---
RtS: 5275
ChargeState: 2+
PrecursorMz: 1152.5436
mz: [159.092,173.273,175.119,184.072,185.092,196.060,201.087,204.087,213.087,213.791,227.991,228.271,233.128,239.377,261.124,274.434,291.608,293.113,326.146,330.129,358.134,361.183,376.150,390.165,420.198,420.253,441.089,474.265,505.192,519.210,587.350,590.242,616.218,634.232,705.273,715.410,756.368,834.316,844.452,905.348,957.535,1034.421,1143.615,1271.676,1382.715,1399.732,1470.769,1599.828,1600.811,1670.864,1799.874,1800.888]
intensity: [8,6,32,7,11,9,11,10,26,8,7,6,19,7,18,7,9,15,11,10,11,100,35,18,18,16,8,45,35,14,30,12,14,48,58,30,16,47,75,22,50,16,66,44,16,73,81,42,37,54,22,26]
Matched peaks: 175.119: y_1; 361.183: y_3; 474.265: y_4; 587.350: y_5; 715.410: y_6; 844.452: y_7; 957.535: y_8; 1143.615: y_9; 1271.676: y_10; 1399.732: y_11; 1470.769: y_12; 213.087: b_2; 376.150: b_3; 505.192: b_4; 634.232: b_5; 705.273: b_6; 834.316: b_7; 905.348: b_8; 1382.715: y_11-NH3; 185.092: a_2; 201.087: int. EA; 233.128: int. PY-CO; 261.124: int. PY; 293.113: int. YE; 330.129: int. EEA; 390.165: int. PYE; 519.210: int. PYEE; 590.242: int. PYEEA; 159.092: immonium W
Proposed peptide: DPYEEAEAQQWIEQIIGER, 99%
Modified residues: none
Monoisotopic mass: 2303.0706 Da
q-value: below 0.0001

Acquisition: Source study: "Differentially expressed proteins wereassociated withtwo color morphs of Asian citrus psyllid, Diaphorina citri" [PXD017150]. This one is from Diaphorina citri. The enzyme used for digestion was trypsin. Source instrument: Q Exactive.